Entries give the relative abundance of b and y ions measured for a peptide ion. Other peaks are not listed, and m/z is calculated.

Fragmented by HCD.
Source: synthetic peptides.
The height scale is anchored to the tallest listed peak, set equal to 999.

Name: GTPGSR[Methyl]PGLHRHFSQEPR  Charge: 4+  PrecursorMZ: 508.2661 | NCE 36
m/z 159.076, Int. 160 "b2+"
m/z 175.119, Int. 160 "y1+"
m/z 272.172, Int. 909 "y2+"
m/z 401.214, Int. 10 "y3+"
m/z 450.720, Int. 50 "y7++"
m/z 487.588, Int. 20 "y12+++"
m/z 529.273, Int. 50 "y4+"
m/z 573.305, Int. 130 "y14+++"
m/z 586.964, Int. 150 "b16+++"
m/z 592.312, Int. 999 "y15+++"
m/z 597.300, Int. 20 "y9++"
m/z 616.305, Int. 100 "y5+"
m/z 619.315, Int. 280 "b17+++"
m/z 624.663, Int. 789 "y16+++"
m/z 682.353, Int. 20 "y11++"
m/z 730.879, Int. 220 "y12++"
m/z 763.373, Int. 80 "y6+"
m/z 900.432, Int. 120 "y7+"

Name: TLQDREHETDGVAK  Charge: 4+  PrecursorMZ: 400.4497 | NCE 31
m/z 147.113, Int. 999 "y1+"
m/z 215.139, Int. 180 "b2+"
m/z 218.150, Int. 929 "y2+"
m/z 317.218, Int. 50 "y3+"
m/z 374.240, Int. 440 "y4+"
m/z 440.717, Int. 200 "b7++"
m/z 462.220, Int. 250 "y12+++"
m/z 489.267, Int. 280 "y5+"
m/z 499.915, Int. 410 "y13+++"
m/z 505.239, Int. 240 "b8++"
m/z 590.314, Int. 380 "y6+"
m/z 628.797, Int. 410 "y11++"
m/z 641.787, Int. 230 "b11++"
m/z 692.826, Int. 350 "y12++"
m/z 719.357, Int. 210 "y7+"
m/z 743.368, Int. 70 "b6+"

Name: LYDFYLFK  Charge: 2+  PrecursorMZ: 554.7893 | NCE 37
m/z 147.113, Int. 380 "y1+"
m/z 277.155, Int. 340 "b2+"
m/z 294.181, Int. 999 "y2+"
m/z 392.182, Int. 150 "b3+"
m/z 407.265, Int. 539 "y3+"
m/z 539.250, Int. 320 "b4+"
m/z 570.329, Int. 290 "y4+"
m/z 702.313, Int. 60 "b5+"
m/z 717.397, Int. 280 "y5+"
m/z 815.397, Int. 20 "b6+"
m/z 832.424, Int. 569 "y6+"
m/z 995.487, Int. 280 "y7+"

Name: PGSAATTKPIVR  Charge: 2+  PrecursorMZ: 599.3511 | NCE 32
m/z 155.081, Int. 300 "b2+"
m/z 175.119, Int. 280 "y1+"
m/z 242.114, Int. 460 "b3+"
m/z 274.187, Int. 40 "y2+"
m/z 313.151, Int. 430 "b4+"
m/z 357.237, Int. 10 "y6++"
m/z 384.188, Int. 290 "b5+"
m/z 387.271, Int. 20 "y3+"
m/z 407.761, Int. 70 "y7++"
m/z 443.279, Int. 110 "y8++"
m/z 478.798, Int. 180 "y9++"
m/z 484.324, Int. 689 "y4+"
m/z 485.235, Int. 70 "b6+"
m/z 522.314, Int. 420 "y10++"
m/z 550.825, Int. 539 "y11++"
m/z 586.283, Int. 50 "b7+"
m/z 612.419, Int. 320 "y5+"
m/z 713.467, Int. 619 "y6+"
m/z 714.378, Int. 80 "b8+"
m/z 811.431, Int. 20 "b9+"
m/z 814.515, Int. 999 "y7+"
m/z 885.552, Int. 729 "y8+"
m/z 956.589, Int. 230 "y9+"
m/z 1023.583, Int. 50 "b11+"
m/z 1043.621, Int. 190 "y10+"
m/z 1100.642, Int. 320 "y11+"

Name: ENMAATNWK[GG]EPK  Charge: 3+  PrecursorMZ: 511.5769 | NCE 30
m/z 147.113, Int. 170 "y1+"
m/z 244.093, Int. 280 "b2+"
m/z 244.166, Int. 999 "y2+"
m/z 308.177, Int. 50 "y4++"
m/z 373.208, Int. 350 "y3+"
m/z 375.133, Int. 80 "b3+"
m/z 401.216, Int. 180 "y5++"
m/z 446.170, Int. 40 "b4+"
m/z 458.238, Int. 210 "y6++"
m/z 508.762, Int. 300 "y7++"
m/z 517.208, Int. 70 "b5+"
m/z 544.280, Int. 360 "y8++"
m/z 579.799, Int. 200 "y9++"
m/z 615.346, Int. 999 "y4+"
m/z 645.319, Int. 130 "y10++"
m/z 801.425, Int. 599 "y5+"
m/z 915.468, Int. 529 "y6+"
m/z 1016.516, Int. 180 "y7+"
m/z 1087.553, Int. 130 "y8+"
m/z 1158.590, Int. 60 "y9+"

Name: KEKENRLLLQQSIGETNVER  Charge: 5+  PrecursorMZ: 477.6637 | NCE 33
m/z 175.119, Int. 999 "y1+"
m/z 202.119, Int. 110 "y3++"
m/z 258.145, Int. 100 "b2+"
m/z 259.140, Int. 30 "y4++"
m/z 304.162, Int. 989 "y2+"
m/z 309.664, Int. 100 "y5++"
m/z 315.166, Int. 30 "b5++"
m/z 337.870, Int. 60 "b8+++"
m/z 375.564, Int. 80 "b9+++"
m/z 386.240, Int. 30 "b3+"
m/z 393.217, Int. 40 "b6++"
m/z 403.230, Int. 909 "y3+"
m/z 418.251, Int. 310 "b10+++"
m/z 449.759, Int. 70 "b7++"
m/z 460.937, Int. 110 "b11+++"
m/z 489.947, Int. 170 "b12+++"
m/z 506.301, Int. 519 "b8++"
m/z 517.273, Int. 679 "y4+"
m/z 562.843, Int. 889 "b9++"
m/z 618.321, Int. 360 "y5+"
m/z 626.872, Int. 939 "b10++"
m/z 690.902, Int. 400 "b11++"
m/z 734.418, Int. 410 "b12++"
m/z 747.363, Int. 90 "y6+"
m/z 790.960, Int. 80 "b13++"
m/z 804.385, Int. 260 "y7+"
m/z 819.470, Int. 130 "b14++"
m/z 883.992, Int. 40 "b15++"
m/z 1124.679, Int. 40 "b9+"